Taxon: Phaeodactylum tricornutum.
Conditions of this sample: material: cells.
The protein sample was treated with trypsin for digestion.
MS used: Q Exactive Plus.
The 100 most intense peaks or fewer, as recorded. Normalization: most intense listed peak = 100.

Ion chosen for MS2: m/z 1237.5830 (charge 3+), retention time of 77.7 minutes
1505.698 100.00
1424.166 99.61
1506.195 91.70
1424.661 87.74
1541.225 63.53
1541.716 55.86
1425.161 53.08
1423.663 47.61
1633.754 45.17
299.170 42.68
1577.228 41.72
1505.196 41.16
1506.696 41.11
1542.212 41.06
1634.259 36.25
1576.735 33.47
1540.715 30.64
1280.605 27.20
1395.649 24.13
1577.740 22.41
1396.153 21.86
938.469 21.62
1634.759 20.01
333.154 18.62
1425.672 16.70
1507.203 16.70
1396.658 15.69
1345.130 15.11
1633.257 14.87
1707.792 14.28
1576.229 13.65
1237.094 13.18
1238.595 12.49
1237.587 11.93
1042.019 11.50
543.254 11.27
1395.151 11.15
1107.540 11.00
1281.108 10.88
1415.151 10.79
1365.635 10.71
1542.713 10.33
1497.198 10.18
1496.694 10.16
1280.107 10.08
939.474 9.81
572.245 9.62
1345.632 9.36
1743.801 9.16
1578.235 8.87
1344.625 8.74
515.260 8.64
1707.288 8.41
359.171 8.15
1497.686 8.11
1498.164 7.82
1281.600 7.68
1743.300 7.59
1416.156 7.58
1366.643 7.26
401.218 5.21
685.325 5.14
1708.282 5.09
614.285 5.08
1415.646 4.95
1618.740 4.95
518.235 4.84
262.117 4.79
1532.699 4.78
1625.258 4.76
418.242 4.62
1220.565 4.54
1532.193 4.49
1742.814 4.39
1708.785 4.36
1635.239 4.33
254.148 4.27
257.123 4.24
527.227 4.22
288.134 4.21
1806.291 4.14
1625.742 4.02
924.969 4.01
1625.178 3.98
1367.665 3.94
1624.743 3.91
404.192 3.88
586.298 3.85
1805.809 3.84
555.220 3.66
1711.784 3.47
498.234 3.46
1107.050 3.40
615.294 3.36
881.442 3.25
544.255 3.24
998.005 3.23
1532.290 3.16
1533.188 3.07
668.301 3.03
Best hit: INAFNAAYGTESC[Carbamidomethyl]VMSFIVNRPSNEPGFYLE[Carbamidomethyl]R - very weak
Observed mass: 3709.727 Da
Peak labels:
- y7, 938.469
- y11, 1365.635
- y16^2, 998.005
- y18^2, 1107.050
- y21^2, 1280.107
- y22^2, 1344.625
- y23^2, 1395.151
- y24^2, 1423.663
- y25^2, 1505.196
- y26^2, 1540.715
- y27^2, 1576.229
- y28^2, 1633.257
- b3, 299.170
- y13-17, 1618.740
- y24-17^2, 1415.151
- y25-17^2, 1496.694
- y26-17^2, 1532.193
- y28-17^2, 1624.743
- b5-17, 543.254
- b6-17, 614.285
- b7-17, 685.325
- parent^3, 1237.587
- NAA internal, 257.123
- NAF internal, 333.154
- AFNA internal, 404.192
- b5-17 iso1, 544.255
- b6-17 iso1, 615.294
- y7 iso1, 939.474
- y21^2 iso1, 1280.605
- y21^2 iso2, 1281.108
- y21^2 iso3, 1281.600
- y22^2 iso1, 1345.130
- y22^2 iso2, 1345.632
- y11 iso1, 1366.643
- y23^2 iso1, 1395.649
- y23^2 iso2, 1396.153
- y23^2 iso3, 1396.658
- y24-17^2 iso1, 1415.646
- y24-17^2 iso2, 1416.156
- y24^2 iso1, 1424.166
- y24^2 iso2, 1424.661
- y24^2 iso3, 1425.161
- y25-17^2 iso1, 1497.198
- y25^2 iso1, 1505.698
- y25^2 iso2, 1506.195
- y25^2 iso3, 1506.696
- y26-17^2 iso1, 1532.699
- y26-17^2 iso2, 1533.188
- y26^2 iso1, 1541.225
- y26^2 iso2, 1541.716
- y26^2 iso3, 1542.212
- y27^2 iso1, 1576.735
- y27^2 iso2, 1577.228
- y27^2 iso3, 1577.740
- y28-17^2 iso1, 1625.258
- y28^2 iso1, 1633.754
- y28^2 iso2, 1634.259
- y28^2 iso3, 1634.759